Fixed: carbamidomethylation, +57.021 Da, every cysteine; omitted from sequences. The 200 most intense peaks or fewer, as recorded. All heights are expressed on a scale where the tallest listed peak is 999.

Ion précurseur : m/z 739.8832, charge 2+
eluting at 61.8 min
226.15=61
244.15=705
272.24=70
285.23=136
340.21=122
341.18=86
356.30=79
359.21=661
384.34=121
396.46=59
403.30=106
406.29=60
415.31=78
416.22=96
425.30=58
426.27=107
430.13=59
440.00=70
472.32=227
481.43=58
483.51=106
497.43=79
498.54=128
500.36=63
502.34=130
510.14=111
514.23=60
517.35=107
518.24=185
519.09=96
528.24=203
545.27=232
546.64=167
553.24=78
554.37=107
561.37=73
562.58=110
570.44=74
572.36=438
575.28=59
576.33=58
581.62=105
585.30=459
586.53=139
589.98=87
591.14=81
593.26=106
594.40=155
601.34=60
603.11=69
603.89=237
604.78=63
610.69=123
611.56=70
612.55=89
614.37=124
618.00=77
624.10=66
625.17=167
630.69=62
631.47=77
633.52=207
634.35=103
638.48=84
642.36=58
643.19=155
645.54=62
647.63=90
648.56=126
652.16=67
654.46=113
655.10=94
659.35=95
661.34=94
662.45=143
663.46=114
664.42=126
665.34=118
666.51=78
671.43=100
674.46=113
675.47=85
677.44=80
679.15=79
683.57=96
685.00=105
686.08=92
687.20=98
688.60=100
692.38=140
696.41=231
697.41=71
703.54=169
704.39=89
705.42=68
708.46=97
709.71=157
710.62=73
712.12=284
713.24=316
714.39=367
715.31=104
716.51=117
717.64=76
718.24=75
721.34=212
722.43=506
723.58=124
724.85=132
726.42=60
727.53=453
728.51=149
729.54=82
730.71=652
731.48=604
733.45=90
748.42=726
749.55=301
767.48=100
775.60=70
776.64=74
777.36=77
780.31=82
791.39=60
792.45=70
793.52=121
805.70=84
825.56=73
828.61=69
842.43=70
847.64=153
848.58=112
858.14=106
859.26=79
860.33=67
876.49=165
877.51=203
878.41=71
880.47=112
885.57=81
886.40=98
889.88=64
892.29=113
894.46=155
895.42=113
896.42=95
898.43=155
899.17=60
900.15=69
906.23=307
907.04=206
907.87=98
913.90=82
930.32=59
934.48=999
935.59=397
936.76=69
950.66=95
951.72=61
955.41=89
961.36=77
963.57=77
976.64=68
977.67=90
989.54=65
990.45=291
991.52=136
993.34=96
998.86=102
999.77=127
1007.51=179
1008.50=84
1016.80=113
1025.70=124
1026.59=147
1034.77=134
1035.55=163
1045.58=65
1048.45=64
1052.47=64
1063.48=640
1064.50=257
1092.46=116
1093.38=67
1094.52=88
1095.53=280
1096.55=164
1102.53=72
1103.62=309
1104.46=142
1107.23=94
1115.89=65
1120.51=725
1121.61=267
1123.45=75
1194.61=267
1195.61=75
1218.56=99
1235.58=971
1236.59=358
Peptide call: LGNMESVYILDPK (99%)
Mods: none; Formula: C66H107N15O21S; Calculated mass: 1477.7487 Da; Explained intensity: 35%; Observed mass: 1477.752 Da
Peak assignments:
| m/z | ion |
|---|---|
| 226.15 | y2-H2O+ |
| 244.15 | y2+ |
| 285.23 | b3+ |
| 359.21 | y3+ |
| 416.22 | b4+ |
| 472.32 | y4+ |
| 528.24 | b5-NH3+ |
| 545.27 | b5+ |
| 585.30 | y5+ |
| 730.71 | prec-H2O++ |
| 748.42 | y6+ |
| 749.55 | y6+ M+1 |
| 894.46 | b8+ |
| 895.42 | b8+ M+1 |
| 934.48 | y8+ |
| 935.59 | y8+ M+1 |
| 989.54 | b9-H2O+ |
| 990.45 | b9-NH3+ |
| 991.52 | b9-NH3+ M+1 |
| 1007.51 | b9+ |
| 1008.50 | b9+ M+1 |
| 1045.58 | y9-H2O+ |
| 1063.48 | y9+ |
| 1064.50 | y9+ M+1 |
| 1102.53 | b10-H2O+ |
| 1120.51 | b10+ |
| 1121.61 | b10+ M+1 |
| 1194.61 | y10+ |
| 1195.61 | y10+ M+1 |
| 1218.56 | b11-NH3+ |
| 1235.58 | b11+ |
| 1236.59 | b11+ M+1 |

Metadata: Origin (species): Rattus norvegicus. The study compares the extracellular matrix proteome of the outer fraction (capsule, subcapsular cells and zona glomerulosa) and the inner fraction (zona fasciculata/reticularis) of the rat adrenal cortex after decellularization. Samples from male and female rats (three pooled samples per sex and fraction, five animals each) were also compared by sex using label-free quantification. Conditions of this sample: strain: Sprague-Dawley; extract: decellularized extracellular matrix; sex: female. The digest was prepared with trypsin. The spectra come from LTQ Orbitrap Velos, and fragmentation was by CID. Fragment tolerance: 0.5 m/z.